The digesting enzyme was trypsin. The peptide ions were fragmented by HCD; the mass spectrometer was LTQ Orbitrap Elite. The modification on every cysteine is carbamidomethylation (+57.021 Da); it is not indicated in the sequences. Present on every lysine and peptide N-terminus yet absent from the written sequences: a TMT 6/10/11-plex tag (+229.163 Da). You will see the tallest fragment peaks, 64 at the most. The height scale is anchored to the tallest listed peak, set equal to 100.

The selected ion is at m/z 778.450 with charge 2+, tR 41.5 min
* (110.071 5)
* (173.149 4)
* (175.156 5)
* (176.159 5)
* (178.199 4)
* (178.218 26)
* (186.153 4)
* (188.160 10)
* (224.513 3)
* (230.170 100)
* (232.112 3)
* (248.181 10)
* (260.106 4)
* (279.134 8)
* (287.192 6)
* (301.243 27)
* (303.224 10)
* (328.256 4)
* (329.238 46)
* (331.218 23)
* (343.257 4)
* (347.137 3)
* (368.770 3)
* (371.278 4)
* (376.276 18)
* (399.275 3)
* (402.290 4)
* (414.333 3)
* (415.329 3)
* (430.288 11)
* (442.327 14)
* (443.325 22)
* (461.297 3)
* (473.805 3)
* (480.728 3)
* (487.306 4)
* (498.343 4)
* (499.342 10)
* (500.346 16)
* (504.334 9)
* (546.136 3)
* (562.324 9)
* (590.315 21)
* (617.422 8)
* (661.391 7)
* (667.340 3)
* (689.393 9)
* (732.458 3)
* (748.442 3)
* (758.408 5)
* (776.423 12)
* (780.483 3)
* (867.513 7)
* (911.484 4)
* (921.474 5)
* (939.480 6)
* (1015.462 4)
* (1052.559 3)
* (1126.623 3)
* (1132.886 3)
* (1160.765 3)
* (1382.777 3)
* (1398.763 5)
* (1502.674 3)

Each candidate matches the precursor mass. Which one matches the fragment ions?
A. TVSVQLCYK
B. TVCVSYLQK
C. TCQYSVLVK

(B)

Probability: 0.99
Fragment annotation: 230.170: tag ion, 303.224: a1, 331.218: b1, 347.137: int CVS, 376.276: y1, 402.290: a2, 430.288: b2, 487.306: y2-17, 504.334: y2, 562.324: a3, 590.315: b3, 617.422: y3, 661.391: a4, 689.393: b4, 758.408: b5-18, 776.423: b5, 780.483: y4, 867.513: y5, 911.484: a6, 921.474: b6-18, 939.480: b6, 1052.559: b7, 1126.623: y7